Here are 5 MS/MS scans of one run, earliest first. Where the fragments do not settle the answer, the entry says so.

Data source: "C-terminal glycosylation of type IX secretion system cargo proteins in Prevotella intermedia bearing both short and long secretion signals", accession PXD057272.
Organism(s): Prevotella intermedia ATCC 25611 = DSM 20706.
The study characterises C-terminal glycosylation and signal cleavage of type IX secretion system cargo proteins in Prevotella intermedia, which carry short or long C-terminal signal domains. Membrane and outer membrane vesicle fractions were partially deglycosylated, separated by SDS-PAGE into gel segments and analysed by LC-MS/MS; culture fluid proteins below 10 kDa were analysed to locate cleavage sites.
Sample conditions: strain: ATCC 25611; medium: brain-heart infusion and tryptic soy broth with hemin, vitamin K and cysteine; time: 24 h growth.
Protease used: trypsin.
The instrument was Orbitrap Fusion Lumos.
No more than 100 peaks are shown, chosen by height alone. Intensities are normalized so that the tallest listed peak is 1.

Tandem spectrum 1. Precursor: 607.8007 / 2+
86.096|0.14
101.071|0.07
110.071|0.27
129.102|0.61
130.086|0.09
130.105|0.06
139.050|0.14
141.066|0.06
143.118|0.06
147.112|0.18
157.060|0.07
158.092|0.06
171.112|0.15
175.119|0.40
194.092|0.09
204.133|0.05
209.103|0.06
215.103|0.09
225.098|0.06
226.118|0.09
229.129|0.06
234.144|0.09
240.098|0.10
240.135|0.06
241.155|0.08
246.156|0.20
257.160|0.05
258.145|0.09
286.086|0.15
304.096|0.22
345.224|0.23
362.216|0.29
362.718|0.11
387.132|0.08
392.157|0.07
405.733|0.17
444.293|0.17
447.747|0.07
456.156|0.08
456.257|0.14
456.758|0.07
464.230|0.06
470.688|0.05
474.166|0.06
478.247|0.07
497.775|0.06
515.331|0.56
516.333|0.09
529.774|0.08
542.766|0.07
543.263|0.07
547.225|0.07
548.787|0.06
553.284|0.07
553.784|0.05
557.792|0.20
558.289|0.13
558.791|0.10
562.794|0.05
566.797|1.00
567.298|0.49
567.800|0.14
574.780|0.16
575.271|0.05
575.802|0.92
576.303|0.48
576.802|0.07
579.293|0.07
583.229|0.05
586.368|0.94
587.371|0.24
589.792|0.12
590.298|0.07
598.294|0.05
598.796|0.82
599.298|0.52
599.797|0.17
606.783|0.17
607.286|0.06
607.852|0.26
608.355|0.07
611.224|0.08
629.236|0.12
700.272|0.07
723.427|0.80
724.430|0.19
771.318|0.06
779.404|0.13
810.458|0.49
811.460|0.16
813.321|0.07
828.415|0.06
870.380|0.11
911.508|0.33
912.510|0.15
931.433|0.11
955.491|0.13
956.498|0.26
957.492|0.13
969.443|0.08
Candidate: [Acetyl]-GGM[Oxidation]TSHAAVVAR
Certainty: 0.65
Identified fragments: y6 586.368, precursor-CH4SO++ 575.802, precursor-H2O++ 598.796, y7 723.427, y5 515.331, precursor-H2O++ isotope 599.298, y8 810.458, precursor-CH4SO++ isotope 576.303, y1 175.119, y9 911.508, y7++ 362.216, imm(H) 110.071, y6 isotope 587.371, y3 345.224, b3 304.096, y2 246.156, y7 isotope 724.430, y8++ 405.733, precursor-H2O++ 2nd isotope 599.797, y4 444.293, y8 isotope 811.460, y9 isotope 912.510, int. AV 171.112, b3-H2O 286.086, y9++ 456.257, b2-H2O 139.050, b6 629.236, b9 870.380, y7++ isotope 362.718, b3-CH4SO 240.098, y5 isotope 516.333, b6-H2O 611.224, b10 969.443, b4-H2O 387.132, y10++ 529.774, b7 700.272, y9++ isotope 456.758, precursor-CH4SO++ 2nd isotope 576.802, b2 157.060, y9-NH3++ 447.747, int. HA 209.103, int. AV-CO 143.118, y2-NH3 229.129, b5-H2O 474.166, y10-CH4SO++ 497.775, int. SH 225.098, y1-NH3 158.092

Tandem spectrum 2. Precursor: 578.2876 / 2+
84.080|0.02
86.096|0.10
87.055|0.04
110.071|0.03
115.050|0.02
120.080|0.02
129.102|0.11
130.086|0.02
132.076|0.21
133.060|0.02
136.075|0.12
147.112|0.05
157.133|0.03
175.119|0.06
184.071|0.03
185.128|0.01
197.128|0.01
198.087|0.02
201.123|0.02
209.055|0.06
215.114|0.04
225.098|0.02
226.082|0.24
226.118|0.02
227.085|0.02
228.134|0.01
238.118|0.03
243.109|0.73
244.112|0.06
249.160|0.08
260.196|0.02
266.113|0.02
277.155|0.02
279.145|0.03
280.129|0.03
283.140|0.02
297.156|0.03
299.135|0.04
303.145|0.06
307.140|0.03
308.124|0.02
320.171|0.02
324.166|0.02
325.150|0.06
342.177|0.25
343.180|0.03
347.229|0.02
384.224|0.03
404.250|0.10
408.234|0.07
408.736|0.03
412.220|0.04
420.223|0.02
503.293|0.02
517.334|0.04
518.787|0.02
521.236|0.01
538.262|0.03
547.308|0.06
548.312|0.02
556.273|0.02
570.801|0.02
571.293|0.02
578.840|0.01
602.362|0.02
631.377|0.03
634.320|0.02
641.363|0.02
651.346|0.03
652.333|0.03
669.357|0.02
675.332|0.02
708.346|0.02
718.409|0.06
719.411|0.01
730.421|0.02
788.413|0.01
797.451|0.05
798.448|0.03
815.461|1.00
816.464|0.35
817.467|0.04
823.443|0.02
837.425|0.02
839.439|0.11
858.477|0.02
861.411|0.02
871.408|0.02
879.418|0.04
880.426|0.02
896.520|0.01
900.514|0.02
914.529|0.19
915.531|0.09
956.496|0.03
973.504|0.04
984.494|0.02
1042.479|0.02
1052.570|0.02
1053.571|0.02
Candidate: IYNW[Dioxidation]GTLEK
Certainty: 0.40
Identified fragments: imm(Y) 136.075, y1-H2O 129.102, imm(L/I) 86.096, a2 249.160, y5 547.308, y1 147.112, y7 879.418, imm(N) 87.055, imm(K-NH3) 84.080, y1-NH3 130.086, b2 277.155, y8 1042.479, y7-H2O 861.411, y7 isotope 880.426, y5 isotope 548.312

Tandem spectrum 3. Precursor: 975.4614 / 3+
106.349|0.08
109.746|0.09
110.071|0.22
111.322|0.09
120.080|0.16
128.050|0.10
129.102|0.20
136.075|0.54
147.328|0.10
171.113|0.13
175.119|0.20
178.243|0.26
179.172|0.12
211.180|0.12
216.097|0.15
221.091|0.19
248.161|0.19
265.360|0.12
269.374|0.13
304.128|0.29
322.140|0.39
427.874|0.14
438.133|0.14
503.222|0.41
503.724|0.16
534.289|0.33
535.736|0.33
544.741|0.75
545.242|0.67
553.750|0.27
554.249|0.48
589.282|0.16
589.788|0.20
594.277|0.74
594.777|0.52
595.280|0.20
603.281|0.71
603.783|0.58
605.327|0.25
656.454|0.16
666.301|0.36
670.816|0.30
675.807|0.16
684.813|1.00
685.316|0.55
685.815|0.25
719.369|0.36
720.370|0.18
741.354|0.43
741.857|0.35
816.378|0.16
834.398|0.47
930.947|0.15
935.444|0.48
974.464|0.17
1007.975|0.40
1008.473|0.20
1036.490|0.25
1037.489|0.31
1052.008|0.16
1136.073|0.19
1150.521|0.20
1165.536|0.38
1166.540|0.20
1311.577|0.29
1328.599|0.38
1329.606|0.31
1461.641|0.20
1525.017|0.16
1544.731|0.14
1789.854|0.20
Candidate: GYTIQPYSPGAGTGLSSHELNQPGC[Propionamide]YR
Certainty: 0.35
Identified fragments: imm(Y) 136.075, y19++ 1007.975, b3 322.140, y5 666.301, b3-H2O 304.128, imm(H) 110.071, y16 1789.854, y19++ isotope 1008.473, y9 1150.521, y12 1461.641, y1 175.119, b2 221.091, y14++ 816.378, int. GTG 216.097, y17++ 930.947

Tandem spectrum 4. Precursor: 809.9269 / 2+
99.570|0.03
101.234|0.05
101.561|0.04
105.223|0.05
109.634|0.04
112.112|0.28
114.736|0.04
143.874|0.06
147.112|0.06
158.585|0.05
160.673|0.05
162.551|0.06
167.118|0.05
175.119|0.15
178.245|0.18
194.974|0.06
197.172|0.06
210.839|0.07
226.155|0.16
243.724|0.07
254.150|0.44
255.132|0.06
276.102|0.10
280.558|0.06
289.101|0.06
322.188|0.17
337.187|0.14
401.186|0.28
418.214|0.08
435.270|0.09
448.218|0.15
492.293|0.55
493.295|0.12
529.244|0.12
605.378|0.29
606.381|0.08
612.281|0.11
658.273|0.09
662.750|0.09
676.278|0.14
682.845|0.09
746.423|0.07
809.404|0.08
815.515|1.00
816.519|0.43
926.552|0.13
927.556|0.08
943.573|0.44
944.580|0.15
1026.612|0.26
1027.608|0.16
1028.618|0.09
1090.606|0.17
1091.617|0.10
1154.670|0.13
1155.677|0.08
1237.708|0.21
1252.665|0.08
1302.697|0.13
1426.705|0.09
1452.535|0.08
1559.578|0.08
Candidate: [Acetyl]-INMQM[Oxidation]QPILGLFR
Certainty: 0.90
Mods: acetylation on the N-terminus and oxidation on M5
Identified fragments: y7 815.515, y4 492.293, y8 943.573, y7 isotope 816.519, y5 605.378, b3 401.186, y9-CH4SO 1026.612, y9 1090.606, y2 322.188, y9-CH4SO isotope 1027.608, y8 isotope 944.580, y1 175.119, b5 676.278, y10-CH4SO 1154.670, y8-NH3 926.552, b4 529.244, y4 isotope 493.295, b5-CH4SO 612.281, y9 isotope 1091.617, int. QM[Oxidation] 276.102, y9-CH4SO 2nd isotope 1028.618, y3 435.270, b5-H2O 658.273, y10-CH4SO isotope 1155.677, y5 isotope 606.381, y8-NH3 isotope 927.556

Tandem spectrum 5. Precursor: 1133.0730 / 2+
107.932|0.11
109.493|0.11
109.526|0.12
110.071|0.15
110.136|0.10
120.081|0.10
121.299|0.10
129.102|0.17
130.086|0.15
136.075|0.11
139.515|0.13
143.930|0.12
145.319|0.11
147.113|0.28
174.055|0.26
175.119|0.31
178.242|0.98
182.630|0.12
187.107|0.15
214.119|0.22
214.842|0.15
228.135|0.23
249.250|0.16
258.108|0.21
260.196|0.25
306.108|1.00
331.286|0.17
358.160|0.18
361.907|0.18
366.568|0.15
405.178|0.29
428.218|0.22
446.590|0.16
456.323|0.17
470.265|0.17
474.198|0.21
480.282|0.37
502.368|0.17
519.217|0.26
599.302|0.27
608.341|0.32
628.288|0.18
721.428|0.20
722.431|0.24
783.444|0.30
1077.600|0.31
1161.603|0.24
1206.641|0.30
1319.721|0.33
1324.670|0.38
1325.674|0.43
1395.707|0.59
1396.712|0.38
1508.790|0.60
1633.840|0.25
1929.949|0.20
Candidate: SW[Dioxidation]VNINEALEADAVIQGYIK
Certainty: 0.90
Mods: dioxidation on W2
Identified fragments: b2 306.108, y4 480.282, y12 1319.721, y5 608.341, y10 1077.600, y11 1206.641, b3 405.178, y1 147.113, b4 519.217, y15 1633.840, y2 260.196, int. ADA 258.108, y6 721.428, y1-H2O 129.102, y1-NH3 130.086, imm(Y) 136.075